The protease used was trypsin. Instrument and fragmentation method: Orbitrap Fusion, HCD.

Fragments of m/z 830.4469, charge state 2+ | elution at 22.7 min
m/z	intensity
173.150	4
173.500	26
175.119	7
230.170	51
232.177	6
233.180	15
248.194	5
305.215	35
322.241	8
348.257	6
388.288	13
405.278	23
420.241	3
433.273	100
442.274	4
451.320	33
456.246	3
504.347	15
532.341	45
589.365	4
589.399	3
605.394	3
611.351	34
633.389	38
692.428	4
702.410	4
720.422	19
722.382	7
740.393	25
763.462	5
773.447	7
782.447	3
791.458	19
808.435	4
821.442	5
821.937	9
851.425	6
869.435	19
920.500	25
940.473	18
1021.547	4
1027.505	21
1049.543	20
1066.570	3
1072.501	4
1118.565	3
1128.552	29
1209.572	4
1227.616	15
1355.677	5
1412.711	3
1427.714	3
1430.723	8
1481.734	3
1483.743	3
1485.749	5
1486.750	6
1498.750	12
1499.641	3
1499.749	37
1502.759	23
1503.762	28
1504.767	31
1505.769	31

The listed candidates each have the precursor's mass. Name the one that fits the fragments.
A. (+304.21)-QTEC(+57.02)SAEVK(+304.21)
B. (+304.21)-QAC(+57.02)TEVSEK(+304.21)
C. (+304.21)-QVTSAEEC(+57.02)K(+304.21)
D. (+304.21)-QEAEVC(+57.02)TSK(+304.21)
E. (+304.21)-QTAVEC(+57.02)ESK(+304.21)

Candidate C. Match counts for b and y ions: 4 for A, 4 for B, 16 for C, 4 for D and 4 for E.

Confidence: confident, 99%
Peak assignments: 305.215 [whole tag] | 405.278 [a1] | 433.273 [b1] | 451.320 [y1] | 504.347 [a2] | 532.341 [b2] | 605.394 [a3] | 611.351 [y2] | 633.389 [b3] | 692.428 [a4] | 702.410 [b4-18] | 720.422 [b4] | 722.382 [y3-18] | 740.393 [y3] | 763.462 [a5] | 773.447 [b5-18] | 791.458 [b5] | 821.442 [precursor-18^2] | 821.937 [precursor-17^2] | 851.425 [y4-18] | 869.435 [y4] | 920.500 [b6] | 940.473 [y5] | 1021.547 [a7] | 1027.505 [y6] | 1049.543 [b7] | 1128.552 [y7] | 1209.572 [b8] | 1227.616 [y8]